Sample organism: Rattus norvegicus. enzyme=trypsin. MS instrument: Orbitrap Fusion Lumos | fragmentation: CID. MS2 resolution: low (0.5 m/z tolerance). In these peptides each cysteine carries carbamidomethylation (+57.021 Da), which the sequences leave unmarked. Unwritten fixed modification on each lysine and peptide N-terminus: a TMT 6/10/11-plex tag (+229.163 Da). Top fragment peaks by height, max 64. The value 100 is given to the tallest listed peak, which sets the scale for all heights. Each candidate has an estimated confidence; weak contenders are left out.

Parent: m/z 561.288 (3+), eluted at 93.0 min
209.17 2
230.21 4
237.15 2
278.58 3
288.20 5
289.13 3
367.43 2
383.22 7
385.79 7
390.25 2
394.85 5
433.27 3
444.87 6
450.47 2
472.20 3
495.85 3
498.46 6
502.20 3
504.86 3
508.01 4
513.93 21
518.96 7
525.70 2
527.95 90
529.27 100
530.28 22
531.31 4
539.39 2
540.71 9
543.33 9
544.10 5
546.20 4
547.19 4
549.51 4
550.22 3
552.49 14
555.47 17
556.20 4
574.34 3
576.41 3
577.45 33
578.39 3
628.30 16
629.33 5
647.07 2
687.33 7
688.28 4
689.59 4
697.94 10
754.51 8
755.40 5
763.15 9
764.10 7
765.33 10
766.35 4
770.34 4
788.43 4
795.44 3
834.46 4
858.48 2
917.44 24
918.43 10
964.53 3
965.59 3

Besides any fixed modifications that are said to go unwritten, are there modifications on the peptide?
No, none.

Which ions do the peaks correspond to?
y(4) (529.27) | y(5) (628.30) | y(6) (765.33) | y(6)(2+) (383.22) | b(1) (390.25) | b(3) (574.34) | b(4) (687.33) | b(5) (788.43) | b(6) (917.44) | b(7)(2+) (527.95) | b(8)(2+) (577.45) | b(11)(2+) (754.51) | b(3)-H2O (556.20) | b(5)-H2O (770.34) | precursor-H2O(3+) (555.47) | y(4)+i (530.28) | y(5)+i (629.33) | b(4)+i (688.28) | y(6)+i (766.35) | b(6)+i (918.43)

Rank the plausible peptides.
CPSITEHVPQER
Conf.: 99%
Other contenders: nothing close